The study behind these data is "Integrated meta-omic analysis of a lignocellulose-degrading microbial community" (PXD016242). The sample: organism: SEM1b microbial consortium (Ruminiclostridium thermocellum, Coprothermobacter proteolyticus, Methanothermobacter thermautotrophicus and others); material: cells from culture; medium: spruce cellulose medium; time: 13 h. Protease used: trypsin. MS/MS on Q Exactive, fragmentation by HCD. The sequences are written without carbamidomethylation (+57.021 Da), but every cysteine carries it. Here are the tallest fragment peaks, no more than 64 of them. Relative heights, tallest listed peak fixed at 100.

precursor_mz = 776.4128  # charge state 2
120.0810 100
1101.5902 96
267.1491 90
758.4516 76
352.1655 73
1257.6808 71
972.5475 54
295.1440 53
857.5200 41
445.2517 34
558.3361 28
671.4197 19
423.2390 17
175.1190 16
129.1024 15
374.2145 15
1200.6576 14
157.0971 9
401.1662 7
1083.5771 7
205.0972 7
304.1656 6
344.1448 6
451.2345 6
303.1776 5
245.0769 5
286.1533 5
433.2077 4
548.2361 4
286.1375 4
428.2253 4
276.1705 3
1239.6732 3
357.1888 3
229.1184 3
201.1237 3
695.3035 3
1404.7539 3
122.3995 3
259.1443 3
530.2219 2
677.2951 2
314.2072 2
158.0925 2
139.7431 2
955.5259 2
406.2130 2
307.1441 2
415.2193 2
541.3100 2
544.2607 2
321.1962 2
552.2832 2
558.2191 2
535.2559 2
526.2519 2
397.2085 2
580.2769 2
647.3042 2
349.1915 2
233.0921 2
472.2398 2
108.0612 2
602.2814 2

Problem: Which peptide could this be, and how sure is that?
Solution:
- FFGVEDVSLIAAQR [confident]

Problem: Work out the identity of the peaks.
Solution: 175.1190 -> y_1 | 303.1776 -> y_2 | 374.2145 -> y_3 | 445.2517 -> y_4 | 558.3361 -> y_5 | 671.4197 -> y_6 | 758.4516 -> y_7 | 857.5200 -> y_8 | 972.5475 -> y_9 | 1101.5902 -> y_10 | 1200.6576 -> y_11 | 1257.6808 -> y_12 | 1404.7539 -> y_13 | 295.1440 -> b_2 | 352.1655 -> b_3 | 451.2345 -> b_4 | 580.2769 -> b_5 | 695.3035 -> b_6 | 158.0925 -> y_1-NH3 | 286.1533 -> y_2-NH3 | 357.1888 -> y_3-NH3 | 428.2253 -> y_4-NH3 | 541.3100 -> y_5-NH3 | 955.5259 -> y_9-NH3 | 1083.5771 -> y_10-H2O | 1239.6732 -> y_12-H2O | 677.2951 -> b_6-H2O | 267.1491 -> a_2 | 423.2390 -> a_4 | 552.2832 -> a_5 | 129.1024 -> int(GV-CO) | 157.0971 -> int(GV) | 201.1237 -> int(SL) | 205.0972 -> int(FG) | 229.1184 -> int(VE) | 245.0769 -> int(ED) | 286.1375 -> int(GVE) | 304.1656 -> int(FGV) | 314.2072 -> int(SLI) | 344.1448 -> int(VED) | 401.1662 -> int(GVED) | 415.2193 -> int(DVSL) | 433.2077 -> int(FGVE) | 120.0810 -> immonium F

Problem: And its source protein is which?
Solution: FMN-dependent NADH:quinone oxidoreductase (azoR, B5Y659, Coprothermobacter proteolyticus), residues 162 to 175.

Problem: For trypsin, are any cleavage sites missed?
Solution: Missed sites: 0.